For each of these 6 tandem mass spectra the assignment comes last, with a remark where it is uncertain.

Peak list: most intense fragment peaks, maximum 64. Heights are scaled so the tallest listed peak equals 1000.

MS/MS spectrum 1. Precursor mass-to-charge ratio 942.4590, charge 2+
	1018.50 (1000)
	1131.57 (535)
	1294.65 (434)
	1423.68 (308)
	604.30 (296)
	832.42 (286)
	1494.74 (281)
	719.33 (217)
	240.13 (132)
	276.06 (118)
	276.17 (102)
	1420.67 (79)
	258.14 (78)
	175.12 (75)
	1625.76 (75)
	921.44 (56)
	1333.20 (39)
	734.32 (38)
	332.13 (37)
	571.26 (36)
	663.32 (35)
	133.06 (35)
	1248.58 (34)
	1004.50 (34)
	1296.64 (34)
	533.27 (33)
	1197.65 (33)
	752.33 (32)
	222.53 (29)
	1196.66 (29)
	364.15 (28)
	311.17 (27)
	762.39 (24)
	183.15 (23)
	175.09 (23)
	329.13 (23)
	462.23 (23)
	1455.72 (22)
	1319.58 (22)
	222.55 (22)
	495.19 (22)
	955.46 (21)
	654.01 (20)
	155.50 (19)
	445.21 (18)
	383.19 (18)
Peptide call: GSIMAEYIWIDAAGETR at M+1
Conf.: 0.99
What each peak is:
	1018.50 (1000) <y9>
	1131.57 (535) <y10>
	1294.65 (434) <y11>
	1423.68 (308) <y12>
	604.30 (296) <y6>
	832.42 (286) <y8>
	1494.74 (281) <y13>
	719.33 (217) <y7>
	240.13 (132) <b3-H2O>
	276.06 (118) <unassigned>
	276.17 (102) <y2>
	1420.67 (79) <unassigned>
	258.14 (78) <b3>
	175.12 (75) <y1>
	1625.76 (75) <y14>
	921.44 (56) <unassigned>
	1333.20 (39) <unassigned>
	734.32 (38) <b7-H2O>
	332.13 (37) <int MAE>
	571.26 (36) <b6-H2O>
	663.32 (35) <unassigned>
	133.06 (35) <unassigned>
	1248.58 (34) <unassigned>
	1004.50 (34) <unassigned>
	1296.64 (34) <unassigned>
	533.27 (33) <y5>
	1197.65 (33) <unassigned>
	752.33 (32) <b7>
	222.53 (29) <unassigned>
	1196.66 (29) <unassigned>
	364.15 (28) <int AEY>
	311.17 (27) <unassigned>
	762.39 (24) <unassigned>
	183.15 (23) <unassigned>
	175.09 (23) <unassigned>
	329.13 (23) <unassigned>
	462.23 (23) <y4>
	1455.72 (22) <unassigned>
	1319.58 (22) <unassigned>
	222.55 (22) <unassigned>
	495.19 (22) <int MAEY>
	955.46 (21) <unassigned>
	654.01 (20) <unassigned>
	155.50 (19) <unassigned>
	445.21 (18) <y4-NH3>
	383.19 (18) <unassigned>

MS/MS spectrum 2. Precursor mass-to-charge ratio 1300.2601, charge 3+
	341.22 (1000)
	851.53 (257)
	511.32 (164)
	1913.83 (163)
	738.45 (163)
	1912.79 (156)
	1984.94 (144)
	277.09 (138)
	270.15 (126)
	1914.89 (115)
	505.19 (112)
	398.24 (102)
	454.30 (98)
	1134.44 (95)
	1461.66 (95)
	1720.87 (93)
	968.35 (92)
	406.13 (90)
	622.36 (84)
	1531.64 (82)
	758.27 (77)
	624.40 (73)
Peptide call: LVQIGLNIEEDDSKTEEAPATAATTTETGDSAM[Oxidation]EEVD at M+2
Conf.: 0.60
Other contenders: other 0.40
What each peak is:
	341.22 (1000) <b3>
	851.53 (257) <b8>
	511.32 (164) <b5>
	1913.83 (163) <unassigned>
	738.45 (163) <b7>
	1912.79 (156) <y19>
	1984.94 (144) <unassigned>
	277.09 (138) <int M[Oxidation]E>
	270.15 (126) <int PAT>
	1914.89 (115) <unassigned>
	505.19 (112) <int M[Oxidation]EEV>
	398.24 (102) <int VQIG>
	454.30 (98) <b4>
	1134.44 (95) <y11-CH4SO>
	1461.66 (95) <unassigned>
	1720.87 (93) <unassigned>
	968.35 (92) <y9>
	406.13 (90) <int M[Oxidation]EE>
	622.36 (84) <unassigned>
	1531.64 (82) <unassigned>
	758.27 (77) <unassigned>
	624.40 (73) <b6>

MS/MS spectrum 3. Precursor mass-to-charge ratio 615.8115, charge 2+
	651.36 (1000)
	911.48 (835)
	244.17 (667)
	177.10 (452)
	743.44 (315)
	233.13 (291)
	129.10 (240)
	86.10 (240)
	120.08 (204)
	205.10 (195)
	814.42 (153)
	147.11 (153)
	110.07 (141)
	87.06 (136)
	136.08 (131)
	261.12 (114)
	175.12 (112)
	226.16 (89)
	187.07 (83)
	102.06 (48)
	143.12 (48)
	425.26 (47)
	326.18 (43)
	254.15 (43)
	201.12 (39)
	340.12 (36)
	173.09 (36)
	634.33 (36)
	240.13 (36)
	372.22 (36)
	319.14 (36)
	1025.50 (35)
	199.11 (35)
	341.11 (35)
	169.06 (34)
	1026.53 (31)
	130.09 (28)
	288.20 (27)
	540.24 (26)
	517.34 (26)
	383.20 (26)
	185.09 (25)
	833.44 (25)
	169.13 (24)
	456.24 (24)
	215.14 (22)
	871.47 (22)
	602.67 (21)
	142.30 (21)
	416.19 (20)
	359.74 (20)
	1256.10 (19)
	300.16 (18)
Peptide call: GFNPYPEHLR at M+1
Conf.: 0.90
What each peak is:
	651.36 (1000) <y5>
	911.48 (835) <y7>
	244.17 (667) <unassigned>
	177.10 (452) <a2>
	743.44 (315) <unassigned>
	233.13 (291) <int PY-CO>
	129.10 (240) <unassigned>
	86.10 (240) <imm L/I>
	120.08 (204) <imm F>
	205.10 (195) <b2>
	814.42 (153) <y6>
	147.11 (153) <unassigned>
	110.07 (141) <imm H>
	87.06 (136) <imm N>
	136.08 (131) <imm Y>
	261.12 (114) <int PY>
	175.12 (112) <y1>
	226.16 (89) <unassigned>
	187.07 (83) <unassigned>
	102.06 (48) <imm E>
	143.12 (48) <unassigned>
	425.26 (47) <y3>
	326.18 (43) <y5(2+)>
	254.15 (43) <unassigned>
	201.12 (39) <unassigned>
	340.12 (36) <unassigned>
	173.09 (36) <unassigned>
	634.33 (36) <y5-NH3>
	240.13 (36) <unassigned>
	372.22 (36) <unassigned>
	319.14 (36) <b3>
	1025.50 (35) <y8>
	199.11 (35) <unassigned>
	341.11 (35) <unassigned>
	169.06 (34) <unassigned>
	1026.53 (31) <unassigned>
	130.09 (28) <unassigned>
	288.20 (27) <y2>
	540.24 (26) <unassigned>
	517.34 (26) <unassigned>
	383.20 (26) <unassigned>
	185.09 (25) <unassigned>
	833.44 (25) <unassigned>
	169.13 (24) <unassigned>
	456.24 (24) <y7(2+)>
	215.14 (22) <unassigned>
	871.47 (22) <unassigned>
	602.67 (21) <unassigned>
	142.30 (21) <unassigned>
	416.19 (20) <b4>
	359.74 (20) <unassigned>
	1256.10 (19) <unassigned>
	300.16 (18) <unassigned>

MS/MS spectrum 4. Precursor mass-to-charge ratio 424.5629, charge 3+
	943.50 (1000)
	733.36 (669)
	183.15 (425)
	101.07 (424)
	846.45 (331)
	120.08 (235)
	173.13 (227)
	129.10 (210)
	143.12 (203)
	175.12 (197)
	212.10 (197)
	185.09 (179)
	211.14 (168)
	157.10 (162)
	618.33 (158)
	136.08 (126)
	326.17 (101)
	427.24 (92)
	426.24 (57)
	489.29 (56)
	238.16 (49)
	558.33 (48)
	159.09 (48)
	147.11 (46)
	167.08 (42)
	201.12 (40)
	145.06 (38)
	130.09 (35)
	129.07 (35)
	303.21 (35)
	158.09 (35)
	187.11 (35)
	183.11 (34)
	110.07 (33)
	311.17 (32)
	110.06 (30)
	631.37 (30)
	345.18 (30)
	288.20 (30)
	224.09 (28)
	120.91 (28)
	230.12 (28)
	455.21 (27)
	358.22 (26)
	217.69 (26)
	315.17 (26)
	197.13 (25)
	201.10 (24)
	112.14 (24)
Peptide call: [Carbamidomethyl]-ATVPIDEWKR
Conf.: 0.85
Other contenders: other 0.15
What each peak is:
	943.50 (1000) <y7>
	733.36 (669) <y5>
	183.15 (425) <int PI-CO>
	101.07 (424) <a1>
	846.45 (331) <y6>
	120.08 (235) <unassigned>
	173.13 (227) <int TV-CO>
	129.10 (210) <unassigned>
	143.12 (203) <unassigned>
	175.12 (197) <y1>
	212.10 (197) <b2-H2O>
	185.09 (179) <unassigned>
	211.14 (168) <int PI>
	157.10 (162) <unassigned>
	618.33 (158) <y4>
	136.08 (126) <unassigned>
	326.17 (101) <unassigned>
	427.24 (92) <unassigned>
	426.24 (57) <b4>
	489.29 (56) <y3>
	238.16 (49) <unassigned>
	558.33 (48) <unassigned>
	159.09 (48) <imm W>
	147.11 (46) <unassigned>
	167.08 (42) <unassigned>
	201.12 (40) <int TV>
	145.06 (38) <unassigned>
	130.09 (35) <unassigned>
	129.07 (35) <b1>
	303.21 (35) <y2>
	158.09 (35) <y1-NH3>
	187.11 (35) <unassigned>
	183.11 (34) <int TV-H2O>
	110.07 (33) <unassigned>
	311.17 (32) <b3-H2O>
	110.06 (30) <unassigned>
	631.37 (30) <unassigned>
	345.18 (30) <unassigned>
	288.20 (30) <unassigned>
	224.09 (28) <unassigned>
	120.91 (28) <unassigned>
	230.12 (28) <b2>
	455.21 (27) <int PIDE>
	358.22 (26) <unassigned>
	217.69 (26) <unassigned>
	315.17 (26) <unassigned>
	197.13 (25) <int VP>
	201.10 (24) <unassigned>
	112.14 (24) <unassigned>

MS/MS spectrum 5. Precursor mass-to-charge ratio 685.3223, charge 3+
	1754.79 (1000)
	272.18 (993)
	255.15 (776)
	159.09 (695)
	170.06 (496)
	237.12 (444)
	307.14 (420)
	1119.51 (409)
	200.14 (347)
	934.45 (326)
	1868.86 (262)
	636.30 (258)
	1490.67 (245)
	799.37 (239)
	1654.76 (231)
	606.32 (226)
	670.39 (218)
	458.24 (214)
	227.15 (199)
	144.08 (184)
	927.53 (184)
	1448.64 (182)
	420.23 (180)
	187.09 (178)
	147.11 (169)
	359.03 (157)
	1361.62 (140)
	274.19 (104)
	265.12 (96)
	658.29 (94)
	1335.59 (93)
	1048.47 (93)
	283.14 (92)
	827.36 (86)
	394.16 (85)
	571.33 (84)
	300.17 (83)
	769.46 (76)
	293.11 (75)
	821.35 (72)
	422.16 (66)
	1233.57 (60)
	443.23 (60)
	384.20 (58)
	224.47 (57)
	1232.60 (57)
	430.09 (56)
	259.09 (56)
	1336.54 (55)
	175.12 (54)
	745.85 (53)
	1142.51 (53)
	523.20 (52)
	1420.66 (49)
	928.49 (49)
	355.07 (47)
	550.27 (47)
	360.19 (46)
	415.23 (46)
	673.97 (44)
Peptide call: WLTYEELANLYSELC[Carbamidomethyl]K plus a sodium ion in place of a proton (+21.982 Da), site not determined
Conf.: 0.90
What each peak is:
	1754.79 (1000) <y14>
	272.18 (993) <a2>
	255.15 (776) <unassigned>
	159.09 (695) <imm W>
	170.06 (496) <unassigned>
	237.12 (444) <int TY-CO>
	307.14 (420) <y2>
	1119.51 (409) <y9>
	200.14 (347) <unassigned>
	934.45 (326) <unassigned>
	1868.86 (262) <unassigned>
	636.30 (258) <unassigned>
	1490.67 (245) <y12>
	799.37 (239) <unassigned>
	1654.76 (231) <unassigned>
	606.32 (226) <unassigned>
	670.39 (218) <unassigned>
	458.24 (214) <unassigned>
	227.15 (199) <unassigned>
	144.08 (184) <unassigned>
	927.53 (184) <unassigned>
	1448.64 (182) <unassigned>
	420.23 (180) <y3>
	187.09 (178) <unassigned>
	147.11 (169) <y1>
	359.03 (157) <unassigned>
	1361.62 (140) <unassigned>
	274.19 (104) <unassigned>
	265.12 (96) <int TY>
	658.29 (94) <y5>
	1335.59 (93) <unassigned>
	1048.47 (93) <y8>
	283.14 (92) <unassigned>
	827.36 (86) <unassigned>
	394.16 (85) <int TYE>
	571.33 (84) <unassigned>
	300.17 (83) <b2>
	769.46 (76) <unassigned>
	293.11 (75) <int YE>
	821.35 (72) <y6>
	422.16 (66) <int YEE>
	1233.57 (60) <unassigned>
	443.23 (60) <unassigned>
	384.20 (58) <unassigned>
	224.47 (57) <unassigned>
	1232.60 (57) <y10>
	430.09 (56) <unassigned>
	259.09 (56) <int EE>
	1336.54 (55) <unassigned>
	175.12 (54) <unassigned>
	745.85 (53) <y12(2+)>
	1142.51 (53) <unassigned>
	523.20 (52) <int TYEE>
	1420.66 (49) <unassigned>
	928.49 (49) <unassigned>
	355.07 (47) <unassigned>
	550.27 (47) <unassigned>
	360.19 (46) <unassigned>
	415.23 (46) <unassigned>
	673.97 (44) <unassigned>

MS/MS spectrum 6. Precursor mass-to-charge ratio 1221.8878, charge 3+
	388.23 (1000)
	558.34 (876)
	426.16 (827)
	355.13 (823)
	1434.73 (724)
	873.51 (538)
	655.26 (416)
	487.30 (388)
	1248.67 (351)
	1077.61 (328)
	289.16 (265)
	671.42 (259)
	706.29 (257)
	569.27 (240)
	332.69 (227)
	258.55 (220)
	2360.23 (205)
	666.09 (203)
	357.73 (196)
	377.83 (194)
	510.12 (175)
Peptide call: ANGEAQTC[Carbamidomethyl]GPYTVTSSWSGQFGEGNGFTTLAVVNR
Conf.: 0.90
What each peak is:
	388.23 (1000) <y3>
	558.34 (876) <y5>
	426.16 (827) <b5-NH3>
	355.13 (823) <b4-NH3>
	1434.73 (724) <y14>
	873.51 (538) <y8>
	655.26 (416) <b7-NH3>
	487.30 (388) <y4>
	1248.67 (351) <y12>
	1077.61 (328) <y10>
	289.16 (265) <y2>
	671.42 (259) <y6>
	706.29 (257) <unassigned>
	569.27 (240) <unassigned>
	332.69 (227) <unassigned>
	258.55 (220) <unassigned>
	2360.23 (205) <unassigned>
	666.09 (203) <unassigned>
	357.73 (196) <unassigned>
	377.83 (194) <unassigned>
	510.12 (175) <unassigned>

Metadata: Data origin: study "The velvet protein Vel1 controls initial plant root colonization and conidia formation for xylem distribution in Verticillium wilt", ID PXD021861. The biological source of the sample is Verticillium dahliae JR2. Mycelium grown 72 h in potato dextrose medium; lysate GFP-Trap pull-down, glycine elution, chloroform-methanol precipitation, RapiGest, trypsin digestion, StageTip cleanup; nanoLC on PepMap C18 50 cm column, Q Exactive HF, HCD, label-free quantification. Digestion protease: trypsin. Measured on Q Exactive HF. Where isotope peaks gave a fragment's charge, it was converted to its singly charged m/z.